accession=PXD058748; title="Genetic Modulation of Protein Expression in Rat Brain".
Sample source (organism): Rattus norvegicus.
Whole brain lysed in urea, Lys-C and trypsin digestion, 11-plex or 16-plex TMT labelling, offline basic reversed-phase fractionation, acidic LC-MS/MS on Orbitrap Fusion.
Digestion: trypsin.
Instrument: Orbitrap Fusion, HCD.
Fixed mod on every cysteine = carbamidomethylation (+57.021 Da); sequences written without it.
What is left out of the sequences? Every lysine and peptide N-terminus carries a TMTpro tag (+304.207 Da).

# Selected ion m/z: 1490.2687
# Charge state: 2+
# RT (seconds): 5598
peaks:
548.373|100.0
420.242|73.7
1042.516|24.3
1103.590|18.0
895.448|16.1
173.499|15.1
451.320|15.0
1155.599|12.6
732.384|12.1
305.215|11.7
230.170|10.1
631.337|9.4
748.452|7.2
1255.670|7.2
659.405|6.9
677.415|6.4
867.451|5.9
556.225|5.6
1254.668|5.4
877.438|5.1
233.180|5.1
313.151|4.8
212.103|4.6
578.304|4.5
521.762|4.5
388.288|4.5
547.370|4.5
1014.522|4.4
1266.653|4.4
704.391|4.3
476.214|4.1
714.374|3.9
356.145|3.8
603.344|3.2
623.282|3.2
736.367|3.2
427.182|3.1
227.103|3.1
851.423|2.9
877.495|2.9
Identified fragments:
  451.32 y(1)
  548.37 y(2)
  677.42 y(3)
  748.45 y(4)
  877.50 y(5)
  1103.59 y(7)
  1266.65 y(8)
  420.24 b(1)
  631.34 b(3)
  732.38 b(4)
  895.45 b(5)
  1042.52 b(6)
  1155.60 b(7)
  1254.67 b(8)
  659.41 y(3)-H2O
  714.37 b(4)-H2O
  877.44 b(5)-H2O
  603.34 a(3)
  704.39 a(4)
  867.45 a(5)
  1014.52 a(6)
  212.10 int PN
  227.10 int PE
  313.15 int PNT
  356.15 int PEE
  427.18 int PEEA
  476.21 int PNTY
  556.23 int PEEAE
  623.28 int PNTYF
  736.37 int PNTYFI
  305.22 cleaved tag
  1255.67 b(8) 13C
Call: DPNTYFIVGTAMVYPEEAEPK
Posterior probability: 0.99
Lower-ranked matches: none
Precursor mass error: -0.1 ppm; Explained intensity: 89%; Backbone bonds with an ion: 14 of 20; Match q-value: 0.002; Protein: DNA damage-binding protein 1 (Ddb1, Q9ESW0); Position in protein: 824-844; Observed mass: 2978.523 Da; Stretches of unproven order: P2-N3, G9-V13, P15-E16